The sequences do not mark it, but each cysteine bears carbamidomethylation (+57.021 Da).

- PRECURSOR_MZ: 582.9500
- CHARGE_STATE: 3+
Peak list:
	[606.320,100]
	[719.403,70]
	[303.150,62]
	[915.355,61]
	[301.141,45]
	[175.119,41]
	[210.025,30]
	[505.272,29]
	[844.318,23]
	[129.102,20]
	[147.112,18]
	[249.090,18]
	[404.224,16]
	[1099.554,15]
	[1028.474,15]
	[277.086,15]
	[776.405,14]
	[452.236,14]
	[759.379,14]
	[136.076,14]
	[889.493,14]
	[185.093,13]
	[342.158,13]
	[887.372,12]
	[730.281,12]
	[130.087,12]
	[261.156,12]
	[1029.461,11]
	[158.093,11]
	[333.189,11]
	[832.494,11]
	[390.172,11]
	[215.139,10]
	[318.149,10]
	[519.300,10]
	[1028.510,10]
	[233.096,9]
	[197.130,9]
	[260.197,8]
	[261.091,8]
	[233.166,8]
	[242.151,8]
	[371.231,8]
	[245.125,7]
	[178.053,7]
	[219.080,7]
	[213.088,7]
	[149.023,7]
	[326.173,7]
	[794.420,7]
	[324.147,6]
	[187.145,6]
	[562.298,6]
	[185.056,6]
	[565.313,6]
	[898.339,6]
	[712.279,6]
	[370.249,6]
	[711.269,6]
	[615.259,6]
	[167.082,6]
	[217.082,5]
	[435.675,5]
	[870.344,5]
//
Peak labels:
175.12 → y1 +R
333.19 → y3 +AS
404.22 → y4 +A
505.27 → y5 +T
606.32 → y6 +T
719.40 → y7 +I
832.49 → y8 +L
342.16 → b3 +GFH
615.26 → b6 +SGE
730.28 → b7 +D
844.32 → b8 +N
915.36 → b9 +A
158.09 → y1-NH3
245.13 → y2-NH3
324.15 → b3-H2O
712.28 → b7-H2O
898.34 → b9-NH3
187.15 → internal IT-CO
197.13 → internal IT-H2O
215.14 → internal IT
Putative peptide: GFHSGEDNALITTAASR
Posterior probability: 99%
Other possibilities: none found
Mods: none
Calculated mass: 1745.8333 Da
Bonds covered: 11 of 16
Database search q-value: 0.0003

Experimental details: Taxon: Rattus norvegicus. The sample: material: bone marrow mesenchymal stem cells (lysate); pull-down: IgG control; extract: immunoprecipitate. The digesting enzyme was trypsin. The instrument used was Q Exactive. The software merged each recognised isotope cluster into one peak at charge 1.